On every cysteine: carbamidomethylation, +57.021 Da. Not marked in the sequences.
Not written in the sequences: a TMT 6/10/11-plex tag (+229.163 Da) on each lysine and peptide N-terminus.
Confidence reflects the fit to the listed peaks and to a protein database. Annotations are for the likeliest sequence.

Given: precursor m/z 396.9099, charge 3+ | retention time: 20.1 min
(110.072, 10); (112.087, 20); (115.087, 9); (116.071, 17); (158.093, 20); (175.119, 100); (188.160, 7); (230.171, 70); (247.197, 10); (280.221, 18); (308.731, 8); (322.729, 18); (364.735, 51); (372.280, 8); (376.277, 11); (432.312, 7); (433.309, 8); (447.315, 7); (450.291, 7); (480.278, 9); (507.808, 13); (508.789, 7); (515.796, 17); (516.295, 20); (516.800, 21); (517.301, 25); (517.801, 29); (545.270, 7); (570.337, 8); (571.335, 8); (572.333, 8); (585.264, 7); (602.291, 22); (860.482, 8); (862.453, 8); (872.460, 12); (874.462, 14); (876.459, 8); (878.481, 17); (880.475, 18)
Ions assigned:
y1+ +R: 175.119
y5+: 545.270
y6+ +G: 602.291
b2++ +KG: 322.729
b5++ +PTG: 450.291
b6++ +D: 507.808
y1-NH3+: 158.093
y6-NH3+: 585.264
Imm-R-NH3: 112.087
whole tag: 230.171
Assignment: KGPTGDR [95%]
Explained intensity: 41%
Cleavages seen: 4 of 6
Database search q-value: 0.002
Protein match: Collagen alpha-2(I) chain (Col1a2, Q01149)
Protein positions: 32-38
Organism: Mus musculus
Neutral mass: 1187.708 Da
Residues whose order the peaks leave open: P3-G5

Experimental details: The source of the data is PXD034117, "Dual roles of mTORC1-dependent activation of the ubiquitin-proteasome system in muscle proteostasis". Sample species: Mus musculus. Sample conditions: material: skeletal muscle. Proteins were subjected to digestion with trypsin. The peptides were measured on Q Exactive HF.